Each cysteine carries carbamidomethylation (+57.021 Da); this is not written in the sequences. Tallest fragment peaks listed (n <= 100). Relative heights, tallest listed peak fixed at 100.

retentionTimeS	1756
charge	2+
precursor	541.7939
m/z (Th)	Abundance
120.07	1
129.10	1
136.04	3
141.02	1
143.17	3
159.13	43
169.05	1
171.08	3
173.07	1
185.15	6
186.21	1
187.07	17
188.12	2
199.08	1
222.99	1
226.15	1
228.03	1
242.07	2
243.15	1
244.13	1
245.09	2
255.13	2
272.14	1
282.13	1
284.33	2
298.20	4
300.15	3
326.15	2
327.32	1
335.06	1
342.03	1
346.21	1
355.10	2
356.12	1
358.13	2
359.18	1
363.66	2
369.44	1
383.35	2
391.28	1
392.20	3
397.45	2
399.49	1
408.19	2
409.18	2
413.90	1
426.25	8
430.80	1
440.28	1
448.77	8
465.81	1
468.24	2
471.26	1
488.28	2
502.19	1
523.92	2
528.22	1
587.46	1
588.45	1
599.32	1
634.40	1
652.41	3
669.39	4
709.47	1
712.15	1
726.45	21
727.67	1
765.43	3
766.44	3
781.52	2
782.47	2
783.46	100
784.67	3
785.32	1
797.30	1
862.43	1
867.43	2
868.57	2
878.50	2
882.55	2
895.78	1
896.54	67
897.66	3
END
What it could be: {"SVLGGQDQLR[Label:13C(6)15N(4)]": "99%"}
PTMs: a heavy SILAC label on R10; Elemental formula: C38[13C]6H77N11[15N]4O16; Monoisotopic mass: 1081.5755 Da; Error: -2.1 ppm; Backbone bonds with an ion: 7 of 9; Protein: WD repeat-containing protein 18 (WDR18, Q9BV38); Protein's organism: Homo sapiens; Neutral mass: 1081.573 Da
Explained peaks:
185.15,y1
298.20,y2
426.25,y3
669.39,y5
726.45,y6
783.46,y7
392.20,y7++
896.54,y8
448.77,y8++
187.07,b2
300.15,b3
652.41,y5-NH3
765.43,y7-H2O
766.44,y7-NH3
159.13,a2
897.66,y8 iso1

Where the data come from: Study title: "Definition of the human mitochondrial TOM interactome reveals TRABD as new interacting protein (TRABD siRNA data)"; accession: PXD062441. Species of origin: Homo sapiens. The study maps the human mitochondrial TOM complex interactome and identifies TRABD as a new interactor. In this dataset, HEK293 cells were treated with TRABD siRNA or non-targeting siRNA, SILAC labelled, and lysates were mixed to measure the effect of TRABD knockdown on the cellular proteome, in four biological replicates with a label switch. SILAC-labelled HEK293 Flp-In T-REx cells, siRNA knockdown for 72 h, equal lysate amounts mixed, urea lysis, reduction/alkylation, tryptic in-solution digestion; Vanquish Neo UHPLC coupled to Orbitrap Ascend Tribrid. Sample conditions: strain: HEK293 Flp-In T-REx; material: whole cell lysate; medium: SILAC DMEM high glucose with 10% dialyzed FBS; time: 72 h after siRNA transfection; silac mix: TRABD siRNA versus non-targeting siRNA. The protease used was trypsin. The mass spectrometer used was Orbitrap Ascend, with HCD as the fragmentation method. Fragments were measured at unit resolution, so match them within 0.5 m/z.